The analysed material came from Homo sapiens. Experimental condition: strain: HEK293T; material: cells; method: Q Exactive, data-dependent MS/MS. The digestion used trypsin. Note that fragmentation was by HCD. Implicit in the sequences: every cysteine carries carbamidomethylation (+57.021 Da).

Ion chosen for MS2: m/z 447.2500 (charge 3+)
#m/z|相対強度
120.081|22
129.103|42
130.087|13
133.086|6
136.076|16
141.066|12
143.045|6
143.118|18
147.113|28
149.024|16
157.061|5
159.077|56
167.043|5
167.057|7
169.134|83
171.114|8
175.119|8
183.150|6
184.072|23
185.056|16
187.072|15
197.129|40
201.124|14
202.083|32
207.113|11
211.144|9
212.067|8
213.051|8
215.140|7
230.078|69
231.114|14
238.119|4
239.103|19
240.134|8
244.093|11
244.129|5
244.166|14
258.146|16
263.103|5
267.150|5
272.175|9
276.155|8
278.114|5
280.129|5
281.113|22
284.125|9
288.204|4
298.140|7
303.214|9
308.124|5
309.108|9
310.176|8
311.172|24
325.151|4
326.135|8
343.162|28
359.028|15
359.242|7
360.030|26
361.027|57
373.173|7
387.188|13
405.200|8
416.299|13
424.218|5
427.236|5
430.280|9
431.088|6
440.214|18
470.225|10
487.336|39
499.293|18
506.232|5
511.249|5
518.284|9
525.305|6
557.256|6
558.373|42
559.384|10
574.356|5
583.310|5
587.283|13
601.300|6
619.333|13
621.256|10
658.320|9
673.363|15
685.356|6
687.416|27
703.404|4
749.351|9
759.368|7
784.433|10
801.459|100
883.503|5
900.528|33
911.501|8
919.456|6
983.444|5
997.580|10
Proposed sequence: NDLPVNEAAIRK (prob. 0.99)
Molecular formula: C57H98N18O19; Monoisotopic mass: 1338.7256 Da; Mass error: +1.9 ppm; Cleavages seen: 10 of 11; Species: Homo sapiens; Observed mass: 1338.728 Da; Order not fixed by the main ion series: N1-D2
Matched peaks: 147.113: y1+; 303.214: y2+; 416.299: y3+; 487.336: y4+; 558.373: y5+; 687.416: y6+; 801.459: y7+; 900.528: y8+; 997.580: y9+; 499.293: y9++; 230.078: b2+; 343.162: b3+; 440.214: b4+; 129.103: y1-H2O+; 130.087: y1-NH3+; 784.433: y7-NH3+; 883.503: y8-NH3+; 212.067: b2-H2O+; 213.051: b2-NH3+; 325.151: b3-H2O+; 326.135: b3-NH3+; 202.083: a2+; 311.172: internal PVN; 511.249: internal PVNEA